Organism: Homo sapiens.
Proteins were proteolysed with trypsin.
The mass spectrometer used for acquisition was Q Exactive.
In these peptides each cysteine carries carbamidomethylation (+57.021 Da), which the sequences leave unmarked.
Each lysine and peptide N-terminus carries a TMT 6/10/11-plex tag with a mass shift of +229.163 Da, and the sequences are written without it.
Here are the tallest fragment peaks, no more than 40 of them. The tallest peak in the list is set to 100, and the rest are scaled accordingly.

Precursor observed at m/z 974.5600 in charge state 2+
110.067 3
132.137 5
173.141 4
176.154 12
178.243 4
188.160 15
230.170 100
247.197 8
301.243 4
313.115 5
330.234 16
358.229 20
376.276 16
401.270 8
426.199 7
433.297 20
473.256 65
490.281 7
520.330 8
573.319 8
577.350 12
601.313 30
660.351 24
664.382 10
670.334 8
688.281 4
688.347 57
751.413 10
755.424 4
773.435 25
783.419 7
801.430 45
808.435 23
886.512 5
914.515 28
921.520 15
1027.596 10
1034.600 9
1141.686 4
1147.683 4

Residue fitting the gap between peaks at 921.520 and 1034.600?
Measured gap 113.080 versus residue mass 113.084: a match to leucine or isoleucine (L/I).

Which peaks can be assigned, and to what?
y1 +K = 376.28; y2 +G = 433.30; y3 +S = 520.33; y4 +G = 577.35; y5 +S = 664.38; y6 +S = 751.41; y7 +G = 808.44; y8 +L = 921.52; y9 +L = 1034.60; y10 +I = 1147.68; b1 +Q = 358.23; b2 +D = 473.26; b3 +Q = 601.31; b4 +S = 688.35; b5 +I = 801.43; b6 +I = 914.52; b7 +L = 1027.60; b4-H2O = 670.33; b5-H2O = 783.42; a1 = 330.23; a3 = 573.32; a4 = 660.35; a5 = 773.44; whole tag = 230.17

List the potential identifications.
QDQSIILLGSSGSGK (prob. 0.99)

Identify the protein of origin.
Unconventional myosin-XVIIIa (MYO18A, Q92614), residues 490 to 504.

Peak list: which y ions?
y1, y2, y3, y4, y5, y6, y7, y8, y9 and y10.

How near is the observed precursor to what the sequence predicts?
The calculated value is m/z 974.5594, and the resulting error is +0.6 ppm.

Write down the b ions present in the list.
b1, b2, b3, b4, b5, b6 and b7.